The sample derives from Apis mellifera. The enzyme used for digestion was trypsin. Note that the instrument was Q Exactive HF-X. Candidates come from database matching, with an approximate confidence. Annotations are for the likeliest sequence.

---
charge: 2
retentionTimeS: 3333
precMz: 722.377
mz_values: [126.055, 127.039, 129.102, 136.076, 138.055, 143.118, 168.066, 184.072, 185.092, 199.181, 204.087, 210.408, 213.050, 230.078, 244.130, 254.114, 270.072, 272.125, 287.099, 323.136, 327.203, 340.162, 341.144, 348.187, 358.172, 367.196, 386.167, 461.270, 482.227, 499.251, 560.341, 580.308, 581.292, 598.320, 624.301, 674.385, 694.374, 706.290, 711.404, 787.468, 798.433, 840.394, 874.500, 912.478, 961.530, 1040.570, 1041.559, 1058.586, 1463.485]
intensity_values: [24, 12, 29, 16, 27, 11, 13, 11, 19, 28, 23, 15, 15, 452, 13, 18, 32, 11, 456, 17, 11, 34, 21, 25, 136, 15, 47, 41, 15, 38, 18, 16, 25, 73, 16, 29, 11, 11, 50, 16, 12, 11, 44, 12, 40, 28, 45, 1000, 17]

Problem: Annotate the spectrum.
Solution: 348.187 = y3 | 461.270 = y4 | 560.341 = y5 | 674.385 = y6 | 787.468 = y7 | 874.500 = y8 | 961.530 = y9 | 1058.586 = y10 | 230.078 = b2 | 287.099 = b3 | 386.167 = b4 | 129.102 = y1-H2O | 244.130 = y2-NH3 | 1040.570 = y10-H2O | 1041.559 = y10-NH3 | 213.050 = b2-NH3 | 270.072 = b3-NH3 | 358.172 = a4 | 185.092 = int PS | 272.125 = int DGV | 327.203 = int LNV | 499.251 = int PSSLN | 598.320 = int PSSLNV

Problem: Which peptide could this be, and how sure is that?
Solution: NDGVPSSLNVISNK (0.99)